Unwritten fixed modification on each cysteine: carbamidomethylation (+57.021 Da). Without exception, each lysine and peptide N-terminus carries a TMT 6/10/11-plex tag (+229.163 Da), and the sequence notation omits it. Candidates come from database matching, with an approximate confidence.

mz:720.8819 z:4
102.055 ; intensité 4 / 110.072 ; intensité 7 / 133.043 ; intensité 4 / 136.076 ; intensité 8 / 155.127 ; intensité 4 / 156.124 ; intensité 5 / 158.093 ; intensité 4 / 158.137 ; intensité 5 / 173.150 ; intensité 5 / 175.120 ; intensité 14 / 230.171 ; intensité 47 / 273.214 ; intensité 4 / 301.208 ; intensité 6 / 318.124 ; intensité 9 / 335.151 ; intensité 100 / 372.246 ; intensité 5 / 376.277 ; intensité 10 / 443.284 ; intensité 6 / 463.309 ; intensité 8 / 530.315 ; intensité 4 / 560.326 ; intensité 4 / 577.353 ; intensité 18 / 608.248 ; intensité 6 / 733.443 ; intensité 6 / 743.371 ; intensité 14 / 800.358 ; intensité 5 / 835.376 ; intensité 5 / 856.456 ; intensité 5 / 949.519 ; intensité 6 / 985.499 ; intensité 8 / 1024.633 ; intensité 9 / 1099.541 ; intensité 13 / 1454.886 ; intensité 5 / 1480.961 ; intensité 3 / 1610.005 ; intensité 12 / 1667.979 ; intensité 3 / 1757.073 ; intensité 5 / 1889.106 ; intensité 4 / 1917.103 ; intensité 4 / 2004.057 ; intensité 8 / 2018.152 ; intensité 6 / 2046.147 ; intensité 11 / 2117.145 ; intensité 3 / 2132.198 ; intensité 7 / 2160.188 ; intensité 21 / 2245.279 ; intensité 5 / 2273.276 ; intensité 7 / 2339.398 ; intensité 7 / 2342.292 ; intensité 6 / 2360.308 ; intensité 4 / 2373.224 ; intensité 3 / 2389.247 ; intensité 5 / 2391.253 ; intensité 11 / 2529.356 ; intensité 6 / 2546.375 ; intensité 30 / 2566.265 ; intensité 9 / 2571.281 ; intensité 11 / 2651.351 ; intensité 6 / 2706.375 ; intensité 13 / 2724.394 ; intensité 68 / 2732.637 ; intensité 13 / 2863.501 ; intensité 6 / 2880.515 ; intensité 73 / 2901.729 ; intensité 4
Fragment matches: 175.120 = y1 +R | 335.151 = y2 +C | 608.248 = y5 +SAD | 835.376 = y7 +NL | 301.208 = b1 +A | 372.246 = b2 +A | 443.284 = b3 +A | 530.315 = b4 +S | 1024.633 = b6 +HK | 1480.961 = b8 +VK | 1610.005 = b9 +E | 1757.073 = b10 +F | 1917.103 = b11 +C | 2046.147 = b12 +E | 2160.188 = b13 +N | 2273.276 = b14 +L | 2360.308 = b15 +S | 2546.375 = b17 +AD | 158.093 = y1-NH3 | 318.124 = y2-NH3 | 2342.292 = b15-H2O | 2529.356 = b17-NH3 | 273.214 = a1 | 1889.106 = a11 | 2018.152 = a12 | 2132.198 = a13 | 2245.279 = a14 | 2880.515 = prec | 733.443 = VKEF internal | 102.055 = imm E | 110.072 = imm H | 133.043 = imm C(cam) | 230.171 = intact tag
Potential peptides:
1. AAASHKVKEFCENLSADCR (high)
From protein: Serine/threonine-protein phosphatase 2A 65 kDa regulatory subunit A alpha isoform (PPP2R1A, P30153)
Taxon: Homo sapiens
Stretches of unproven order: H5-K6, V7-K8, A16-D17

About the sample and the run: Species: Homo sapiens. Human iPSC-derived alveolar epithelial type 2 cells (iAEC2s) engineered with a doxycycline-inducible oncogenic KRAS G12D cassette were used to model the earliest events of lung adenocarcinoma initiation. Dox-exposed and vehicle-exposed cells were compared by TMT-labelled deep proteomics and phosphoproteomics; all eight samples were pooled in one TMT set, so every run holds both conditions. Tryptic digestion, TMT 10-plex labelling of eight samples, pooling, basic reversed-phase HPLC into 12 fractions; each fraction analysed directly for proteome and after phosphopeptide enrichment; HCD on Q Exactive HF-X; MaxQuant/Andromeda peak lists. Conditions of this sample: strain: iPSC line with NKX2-1 GFP and SFTPC tdTomato reporters; material: iPSC-derived alveolar epithelial type 2 cells; genotype: doxycycline-inducible KRAS G12D in AAVS1; extract: whole proteome; tmt mix: doxycycline vs vehicle. Cleaved with trypsin. Run on Q Exactive HF-X. Where isotope peaks gave a fragment's charge, it was converted to its singly charged m/z.